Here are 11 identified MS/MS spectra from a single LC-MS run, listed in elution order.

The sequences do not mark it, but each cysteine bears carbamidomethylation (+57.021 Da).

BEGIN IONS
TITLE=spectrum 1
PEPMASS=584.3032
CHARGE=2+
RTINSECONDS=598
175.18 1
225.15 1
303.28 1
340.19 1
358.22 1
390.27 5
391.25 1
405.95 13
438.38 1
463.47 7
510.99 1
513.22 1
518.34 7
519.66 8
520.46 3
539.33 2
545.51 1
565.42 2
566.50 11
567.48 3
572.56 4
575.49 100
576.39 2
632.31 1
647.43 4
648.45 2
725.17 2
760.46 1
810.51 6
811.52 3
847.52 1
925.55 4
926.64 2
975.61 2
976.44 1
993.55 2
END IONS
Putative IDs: {"ELDYEKSKR": "99%"}
Modified residues: none
Matched intensity: 80%
Precursor neutral mass: 1166.592 Da
Stretches of unproven order: none
Fragment matches: y1 (175.18) | y2 (303.28) | y3 (390.27) | y3 iso1 (391.25) | y6++ (405.95) | y7++ (463.47) | y4 (518.34) | y8++ (519.66) | precursor-H2O++ (575.49) | y5 (647.43) | y5 iso1 (648.45) | y6 (810.51) | y6 iso1 (811.52) | y7 (925.55) | y7 iso1 (926.64) | b8 (993.55)

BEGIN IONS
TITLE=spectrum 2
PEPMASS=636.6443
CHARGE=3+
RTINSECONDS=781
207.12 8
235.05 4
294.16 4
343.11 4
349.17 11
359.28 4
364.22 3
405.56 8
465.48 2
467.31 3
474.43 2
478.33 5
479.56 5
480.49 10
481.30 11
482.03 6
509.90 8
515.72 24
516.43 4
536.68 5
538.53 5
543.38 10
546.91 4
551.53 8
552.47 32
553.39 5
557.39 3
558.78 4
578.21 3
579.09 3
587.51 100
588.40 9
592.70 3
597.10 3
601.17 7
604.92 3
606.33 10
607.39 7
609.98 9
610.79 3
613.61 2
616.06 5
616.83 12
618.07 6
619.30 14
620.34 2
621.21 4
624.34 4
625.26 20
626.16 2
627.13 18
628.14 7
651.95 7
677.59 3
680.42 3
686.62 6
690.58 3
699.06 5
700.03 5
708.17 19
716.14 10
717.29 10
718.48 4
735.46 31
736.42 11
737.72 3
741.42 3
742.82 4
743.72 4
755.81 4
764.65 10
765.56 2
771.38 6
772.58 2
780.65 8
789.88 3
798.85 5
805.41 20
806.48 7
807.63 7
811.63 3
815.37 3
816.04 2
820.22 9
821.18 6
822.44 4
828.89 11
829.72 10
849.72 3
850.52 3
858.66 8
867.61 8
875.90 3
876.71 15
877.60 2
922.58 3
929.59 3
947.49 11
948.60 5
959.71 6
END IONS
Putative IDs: {"AYEIGRDRPDEKESSR": "99%"}
Modified residues: none
Matched intensity: 44%
Precursor neutral mass: 1906.911 Da
Stretches of unproven order: A1-Y2, I4-R6, P9-D10, S14-R16
Fragment matches: a2 (207.12) | b2 (235.05) | y3 (349.17) | b3 (364.22) | y4 (478.33) | b8++ (481.30) | y13+++ (515.72) | y9-H2O++ (543.38) | y9++ (552.47) | b10++ (587.51) | y5 (606.33) | y10++ (609.98) | b12++ or y12++ (716.14) | y6-H2O (717.29) | y6-H2O iso1 (718.48) | y6 (735.46) | y6 iso1 (736.42) | b13++ (780.65) | b7 (805.41) | b7 iso1 (806.48) | y8 (947.49) | y8 iso1 (948.60)

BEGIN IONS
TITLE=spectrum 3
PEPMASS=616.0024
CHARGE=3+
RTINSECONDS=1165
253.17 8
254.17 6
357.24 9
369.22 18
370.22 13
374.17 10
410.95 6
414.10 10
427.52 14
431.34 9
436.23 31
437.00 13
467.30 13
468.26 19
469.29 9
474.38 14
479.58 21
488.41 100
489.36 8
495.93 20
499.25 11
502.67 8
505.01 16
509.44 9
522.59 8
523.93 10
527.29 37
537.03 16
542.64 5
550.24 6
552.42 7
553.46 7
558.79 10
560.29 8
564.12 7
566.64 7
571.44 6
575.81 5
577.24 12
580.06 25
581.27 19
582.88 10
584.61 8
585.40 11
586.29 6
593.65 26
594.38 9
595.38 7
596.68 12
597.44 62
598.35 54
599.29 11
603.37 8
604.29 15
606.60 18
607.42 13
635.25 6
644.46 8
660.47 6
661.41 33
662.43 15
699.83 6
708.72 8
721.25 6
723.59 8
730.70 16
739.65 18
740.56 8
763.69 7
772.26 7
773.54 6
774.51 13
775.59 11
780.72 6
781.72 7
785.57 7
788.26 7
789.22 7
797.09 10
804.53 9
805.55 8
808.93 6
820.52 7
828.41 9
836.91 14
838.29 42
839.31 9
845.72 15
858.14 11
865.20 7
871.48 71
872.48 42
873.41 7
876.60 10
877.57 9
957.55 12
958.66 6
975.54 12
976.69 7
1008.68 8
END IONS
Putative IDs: {"RPDLLKDHPLTEQQR": "99%"}
Modified residues: none
Matched intensity: 38%
Precursor neutral mass: 1844.985 Da
Stretches of unproven order: L4-K6, Q13-R15
Fragment matches: b3 (369.22) | y3 (431.34) | y7++ (436.23) | b8++ (488.41) | y8++ (505.01) | b9++ (537.03) | y4 (560.29) | b10++ (593.65) | y5 (661.41) | y5 iso1 (662.43) | b6 (723.59) | y12++ (739.65) | y6 (774.51) | y13++ (797.09) | b7 (838.29) | b7 iso1 (839.31) | y14++ (845.72) | y7 (871.48) | y7 iso1 (872.48) | b8 (975.54) | b8 iso1 (976.69) | y8 (1008.68)

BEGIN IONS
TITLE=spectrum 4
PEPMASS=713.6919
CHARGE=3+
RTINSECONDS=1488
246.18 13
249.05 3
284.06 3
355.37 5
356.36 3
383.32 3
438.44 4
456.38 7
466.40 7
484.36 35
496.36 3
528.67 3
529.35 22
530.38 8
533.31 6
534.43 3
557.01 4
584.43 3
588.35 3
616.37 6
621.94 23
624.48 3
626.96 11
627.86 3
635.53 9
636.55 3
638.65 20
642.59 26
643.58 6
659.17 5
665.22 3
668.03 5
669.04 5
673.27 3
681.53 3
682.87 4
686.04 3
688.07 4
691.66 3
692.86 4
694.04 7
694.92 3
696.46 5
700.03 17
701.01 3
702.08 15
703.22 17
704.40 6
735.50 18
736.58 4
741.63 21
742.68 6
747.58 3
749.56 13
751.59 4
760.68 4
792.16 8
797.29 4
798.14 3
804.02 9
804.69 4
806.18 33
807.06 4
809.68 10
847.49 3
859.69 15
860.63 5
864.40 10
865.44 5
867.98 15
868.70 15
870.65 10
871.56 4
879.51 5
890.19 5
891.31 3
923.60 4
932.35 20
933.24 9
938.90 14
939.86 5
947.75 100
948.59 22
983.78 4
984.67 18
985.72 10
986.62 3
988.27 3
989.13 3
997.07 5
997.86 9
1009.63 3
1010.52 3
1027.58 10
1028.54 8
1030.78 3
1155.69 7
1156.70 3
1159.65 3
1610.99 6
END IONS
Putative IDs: {"FEKQSDEYKNEVLPADVK": "99%"}
Modified residues: none
Matched intensity: 59%
Precursor neutral mass: 2138.054 Da
Stretches of unproven order: F1-E2, P14-A15, V17-K18
Fragment matches: y2 (246.18) | y5 (529.35) | y5 iso1 (530.38) | b4 (533.31) | b4 iso1 (534.43) | y10++ (557.01) | y16+++ (621.94) | y6-H2O (624.48) | b10++ (635.53) | y11++ (638.65) | y6 (642.59) | y6 iso1 (643.58) | b11++ (700.03) | y12++ (703.22) | b6 (735.50) | b6 iso1 (736.58) | y7 (741.63) | y7 iso1 (742.68) | b12++ (749.56) | y13++ (760.68) | y14++ (804.02) | b13++ (806.18) | b7-NH3 (847.49) | b7 (864.40) | b7 iso1 (865.44) | y15++ (867.98) | y8 (870.65) | y8 iso1 (871.56) | b15++ (890.19) | y16++ (932.35) | b16++ (947.75) | y9 (984.67) | y9 iso1 (985.72) | b8-H2O (1009.63) | b8 (1027.58) | b8 iso1 (1028.54) | b9 (1155.69) | b9 iso1 (1156.70) | b13 (1610.99)

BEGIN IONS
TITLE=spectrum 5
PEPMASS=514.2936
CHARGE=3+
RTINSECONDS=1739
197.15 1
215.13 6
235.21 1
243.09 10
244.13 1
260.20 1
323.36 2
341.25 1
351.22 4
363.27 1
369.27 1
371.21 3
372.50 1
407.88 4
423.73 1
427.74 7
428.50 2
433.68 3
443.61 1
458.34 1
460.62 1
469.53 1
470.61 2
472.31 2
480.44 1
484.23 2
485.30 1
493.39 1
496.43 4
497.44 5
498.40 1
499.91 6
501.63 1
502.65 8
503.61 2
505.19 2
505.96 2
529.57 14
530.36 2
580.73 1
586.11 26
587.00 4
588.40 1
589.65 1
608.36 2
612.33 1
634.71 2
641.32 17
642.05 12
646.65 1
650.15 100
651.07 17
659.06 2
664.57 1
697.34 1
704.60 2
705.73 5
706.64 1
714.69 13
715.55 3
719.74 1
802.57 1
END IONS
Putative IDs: {"LEQLNEAEVKVIR": "99%"}
Modified residues: none
Matched intensity: 60%
Precursor neutral mass: 1539.859 Da
Stretches of unproven order: N5-E6, A7-R13
Fragment matches: a2 (215.13) | b2 (243.09) | b3 (371.21) | y7++ (407.88) | y11+++ (433.68) | b4 (484.23) | y9++ (529.57) | y10++ (586.11) | y11-NH3++ or y11-H2O++ (641.32) | y11++ (650.15) | y12++ (714.69)

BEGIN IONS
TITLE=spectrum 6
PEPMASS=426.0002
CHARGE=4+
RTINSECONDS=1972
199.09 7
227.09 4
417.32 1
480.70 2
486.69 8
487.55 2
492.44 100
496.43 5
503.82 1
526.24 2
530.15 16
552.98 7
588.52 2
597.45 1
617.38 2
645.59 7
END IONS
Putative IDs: {"LIGQNALQLFKKGDR": "90%"}
Modified residues: none
Matched intensity: 88%
Precursor neutral mass: 1699.972 Da
Stretches of unproven order: G3-Q4, N5-A6, Q8-R15
Fragment matches: a2 (199.09) | b2 (227.09) | y13+++ (492.44) | y8++ (496.43) | y14+++ (530.15) | y9++ (552.98) | y11++ (645.59)

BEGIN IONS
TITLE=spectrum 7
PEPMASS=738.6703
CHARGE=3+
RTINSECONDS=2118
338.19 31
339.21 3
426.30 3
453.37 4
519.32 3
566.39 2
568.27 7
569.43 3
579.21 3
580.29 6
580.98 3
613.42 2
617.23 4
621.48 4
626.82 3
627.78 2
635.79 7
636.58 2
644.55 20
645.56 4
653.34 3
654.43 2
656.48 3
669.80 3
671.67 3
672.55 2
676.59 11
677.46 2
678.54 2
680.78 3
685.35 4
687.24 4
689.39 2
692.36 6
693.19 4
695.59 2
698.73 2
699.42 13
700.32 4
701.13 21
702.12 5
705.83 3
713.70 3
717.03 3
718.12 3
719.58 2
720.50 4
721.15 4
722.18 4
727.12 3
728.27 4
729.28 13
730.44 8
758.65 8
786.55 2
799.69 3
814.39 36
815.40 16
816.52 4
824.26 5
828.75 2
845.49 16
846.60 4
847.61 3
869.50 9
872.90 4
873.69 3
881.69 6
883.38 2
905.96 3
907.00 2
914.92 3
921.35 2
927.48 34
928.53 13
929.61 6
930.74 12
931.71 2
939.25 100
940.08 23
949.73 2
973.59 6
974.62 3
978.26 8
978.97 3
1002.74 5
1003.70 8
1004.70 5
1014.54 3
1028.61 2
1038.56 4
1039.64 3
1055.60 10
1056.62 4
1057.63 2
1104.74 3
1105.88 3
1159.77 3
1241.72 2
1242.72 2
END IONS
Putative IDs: {"MKKNDIDQWQLDMDDYR": "99%"}
Modified residues: none
Matched intensity: 55%
Precursor neutral mass: 2212.989 Da
Stretches of unproven order: M1-K2, K3-D7, Y16-R17
Fragment matches: y2 (338.19) | y3 (453.37) | y4 (568.27) | y4 iso1 (569.43) | b10++ (644.55) | y10-H2O++ (676.59) | y10++ (685.35) | y5 (699.42) | y5 iso1 (700.32) | b11++ (701.13) | y6 (814.39) | y6 iso1 (815.40) | b7 (845.49) | b7 iso1 (846.60) | y7 (927.48) | y7 iso1 (928.53) | b15++ (939.25) | b8 (973.59) | b8 iso1 (974.62) | y15++ (978.26) | y8 (1055.60) | y8 iso1 (1056.62)

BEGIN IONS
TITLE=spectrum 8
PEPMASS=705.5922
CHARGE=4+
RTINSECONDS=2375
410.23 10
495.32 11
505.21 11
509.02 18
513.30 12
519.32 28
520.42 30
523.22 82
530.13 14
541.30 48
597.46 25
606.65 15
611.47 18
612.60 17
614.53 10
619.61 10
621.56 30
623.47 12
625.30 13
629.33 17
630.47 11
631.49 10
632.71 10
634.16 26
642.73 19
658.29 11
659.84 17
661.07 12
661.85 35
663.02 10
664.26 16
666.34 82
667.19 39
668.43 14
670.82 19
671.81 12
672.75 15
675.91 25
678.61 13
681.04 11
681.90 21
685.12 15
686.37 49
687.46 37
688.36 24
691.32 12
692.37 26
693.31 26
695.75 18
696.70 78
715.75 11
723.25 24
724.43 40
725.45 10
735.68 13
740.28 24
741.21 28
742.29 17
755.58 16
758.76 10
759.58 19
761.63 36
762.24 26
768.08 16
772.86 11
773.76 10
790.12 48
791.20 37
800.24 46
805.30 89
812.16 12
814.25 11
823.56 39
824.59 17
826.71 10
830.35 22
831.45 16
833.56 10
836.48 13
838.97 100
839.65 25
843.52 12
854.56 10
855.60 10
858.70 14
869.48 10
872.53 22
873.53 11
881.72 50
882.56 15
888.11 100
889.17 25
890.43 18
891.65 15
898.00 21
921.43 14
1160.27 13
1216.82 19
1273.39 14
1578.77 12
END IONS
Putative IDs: {"GTFTMHMDHYEEVPKSVAEEIIKK": "99%"}
Modified residues: none
Matched intensity: 27%
Precursor neutral mass: 2818.340 Da
Stretches of unproven order: G1-T2, F3-T4, H6-D8, P14-K15, S16-V17
Fragment matches: y9++ (509.02) | b10++ (611.47) | y11++ (621.56) | y12++ (670.82) | b11++ (675.91) | y13++ (735.68) | b12++ (740.28) | y6 (759.58) | y19+++ (761.63) | b13++ (790.12) | y14++ (800.24) | y20+++ (805.30) | y7 (830.35) | y15++ (881.72) | y22+++ (888.11) | b8 (921.43) | b20++ (1160.27) | b21++ (1216.82) | b22++ (1273.39) | b13 (1578.77)

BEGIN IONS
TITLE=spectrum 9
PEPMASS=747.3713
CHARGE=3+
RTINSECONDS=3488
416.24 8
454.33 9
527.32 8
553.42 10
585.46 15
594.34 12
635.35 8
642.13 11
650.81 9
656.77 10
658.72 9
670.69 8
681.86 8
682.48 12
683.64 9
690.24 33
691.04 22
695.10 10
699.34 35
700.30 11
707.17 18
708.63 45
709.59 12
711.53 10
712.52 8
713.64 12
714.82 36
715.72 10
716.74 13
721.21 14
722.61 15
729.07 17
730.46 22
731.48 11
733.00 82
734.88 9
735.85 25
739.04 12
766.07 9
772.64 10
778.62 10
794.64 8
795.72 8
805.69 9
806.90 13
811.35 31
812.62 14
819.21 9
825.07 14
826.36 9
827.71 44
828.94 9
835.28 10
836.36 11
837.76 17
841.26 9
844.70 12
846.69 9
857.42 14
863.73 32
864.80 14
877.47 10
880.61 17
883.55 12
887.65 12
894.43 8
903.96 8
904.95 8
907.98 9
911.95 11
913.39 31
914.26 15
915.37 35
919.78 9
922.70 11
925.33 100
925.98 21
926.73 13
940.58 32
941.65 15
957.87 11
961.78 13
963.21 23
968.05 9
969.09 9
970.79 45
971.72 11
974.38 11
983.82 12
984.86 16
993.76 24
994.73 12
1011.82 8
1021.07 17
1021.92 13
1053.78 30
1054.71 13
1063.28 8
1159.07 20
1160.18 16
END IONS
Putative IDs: {"GDKDVNTLMNVLEEEVKAHV": "99%"}
Modified residues: none
Matched intensity: 25%
Precursor neutral mass: 2239.092 Da
Stretches of unproven order: G1-D2, N6-T7, M9-V11, K17-A18
Fragment matches: b4 (416.24) | y4 (454.33) | y5 (553.42) | b11++ (594.34) | y6 (682.48) | y18+++ (690.24) | y12++ (699.34) | b19+++ (708.63) | b7 (730.46) | b7 iso1 (731.48) | y7 (811.35) | b15++ (844.70) | y15++ (863.73) | y16++ (913.39) | y8 (940.58) | y8 iso1 (941.65) | y17++ (970.79) | b18++ (993.76)

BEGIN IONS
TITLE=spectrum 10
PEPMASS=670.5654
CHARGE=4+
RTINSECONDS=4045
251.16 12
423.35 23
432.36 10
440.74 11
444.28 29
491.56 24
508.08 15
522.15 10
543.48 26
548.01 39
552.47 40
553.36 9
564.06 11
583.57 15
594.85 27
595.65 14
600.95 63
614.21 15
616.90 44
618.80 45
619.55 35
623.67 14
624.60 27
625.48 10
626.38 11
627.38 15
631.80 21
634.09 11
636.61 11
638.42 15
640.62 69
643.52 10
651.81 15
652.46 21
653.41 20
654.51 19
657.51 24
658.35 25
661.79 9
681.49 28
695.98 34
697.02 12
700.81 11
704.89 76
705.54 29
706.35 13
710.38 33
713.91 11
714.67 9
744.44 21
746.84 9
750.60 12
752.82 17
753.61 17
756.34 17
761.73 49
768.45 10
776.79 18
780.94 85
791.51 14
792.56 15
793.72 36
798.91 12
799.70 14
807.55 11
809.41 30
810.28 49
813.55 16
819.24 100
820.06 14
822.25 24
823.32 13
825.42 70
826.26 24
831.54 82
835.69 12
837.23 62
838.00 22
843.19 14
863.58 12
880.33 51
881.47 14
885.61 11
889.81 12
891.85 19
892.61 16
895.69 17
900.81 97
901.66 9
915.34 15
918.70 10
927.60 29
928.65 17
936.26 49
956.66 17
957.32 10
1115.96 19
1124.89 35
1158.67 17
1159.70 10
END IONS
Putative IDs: {"AVNFYDVAYDLENALRGSEEFTR": "99%"}
Modified residues: none
Matched intensity: 44%
Precursor neutral mass: 2678.232 Da
Stretches of unproven order: A1-V2, N3-F4, Y5-D6, N13-A14, L15-R16, F21-R23
Fragment matches: y3 (423.35) | b4 (432.36) | y9++ (548.01) | y4 (552.47) | y4 iso1 (553.36) | y15+++ (600.95) | b11++ (636.61) | y11++ (640.62) | y5 (681.49) | y18+++ or y12-H2O++ (695.98) | b12++ (700.81) | y12++ (704.89) | b6 (710.38) | y13++ (761.73) | y6 (768.45) | b14++ (793.72) | b7 (809.41) | y14++ (819.24) | y7 (825.42) | y7 iso1 (826.26) | y21+++ (837.23) | b8 (880.33) | b8 iso1 (881.47) | y15++ (900.81) | y16++ (936.26) | b17++ (956.66) | y19++ (1124.89)

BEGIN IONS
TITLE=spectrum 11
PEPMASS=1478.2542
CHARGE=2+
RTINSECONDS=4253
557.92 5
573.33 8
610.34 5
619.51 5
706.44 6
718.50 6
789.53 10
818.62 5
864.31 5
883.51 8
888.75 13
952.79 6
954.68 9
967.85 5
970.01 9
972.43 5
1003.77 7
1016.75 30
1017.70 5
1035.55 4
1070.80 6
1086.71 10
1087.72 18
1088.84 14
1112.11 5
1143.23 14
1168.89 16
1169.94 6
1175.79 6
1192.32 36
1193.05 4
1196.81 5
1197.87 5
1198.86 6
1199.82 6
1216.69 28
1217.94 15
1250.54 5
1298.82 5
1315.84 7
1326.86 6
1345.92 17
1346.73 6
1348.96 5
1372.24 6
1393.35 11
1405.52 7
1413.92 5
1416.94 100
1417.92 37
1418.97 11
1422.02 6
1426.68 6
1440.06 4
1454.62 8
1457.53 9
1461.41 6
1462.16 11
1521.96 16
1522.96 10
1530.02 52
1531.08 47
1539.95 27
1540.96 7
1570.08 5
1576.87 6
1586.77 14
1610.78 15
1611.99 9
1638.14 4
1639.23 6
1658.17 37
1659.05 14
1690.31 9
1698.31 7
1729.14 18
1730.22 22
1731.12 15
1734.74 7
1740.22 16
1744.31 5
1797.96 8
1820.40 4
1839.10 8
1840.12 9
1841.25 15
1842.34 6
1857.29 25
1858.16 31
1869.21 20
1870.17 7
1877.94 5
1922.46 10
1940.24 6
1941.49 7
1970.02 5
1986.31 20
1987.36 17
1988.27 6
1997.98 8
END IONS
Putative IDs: {"GGVIMDVINAEQAKIAEEAGAVAVMALER": "99%"}
Modified residues: none
Matched intensity: 63%
Precursor neutral mass: 2954.494 Da
Stretches of unproven order: G1-D6, V7-A10, G20-A21, M25-R29
Fragment matches: b6 (573.33) | y5 (619.51) | y6 (718.50) | y7 (789.53) | y8 (888.75) | b10-H2O (952.79) | y10 (1016.75) | y10 iso1 (1017.70) | y11-NH3 (1070.80) | y11 (1087.72) | y11 iso1 (1088.84) | y23++ (1192.32) | y12-H2O (1198.86) | y12 (1216.69) | b13 (1298.82) | y13 (1345.92) | y13 iso1 (1346.73) | y14 (1416.94) | y14 iso1 (1417.92) | b15-H2O (1521.96) | y15 (1530.02) | y15 iso1 (1531.08) | b15 (1539.95) | b15 iso1 (1540.96) | y16 (1658.17) | y16 iso1 (1659.05) | y17 (1729.14) | y17 iso1 (1730.22) | b17 (1740.22) | y18-H2O (1839.10) | y18-H2O iso1 (1840.12) | a18 (1841.25) | y18 (1857.29) | y18 iso1 (1858.16) | b18 (1869.21) | b18 iso1 (1870.17) | b19 (1940.24) | y19 (1986.31) | y19 iso1 (1987.36)

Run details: In terms of species, the sample is from Bacillus subtilis subsp. subtilis str. 168. Recorded for this sample: strain: 168 trp+; material: cells (intracellular proteins); extract: Arg-C digest; method: LTQ Orbitrap Elite, CID. Fragmented using CID. The fragment scans are low resolution (about ±0.5 m/z).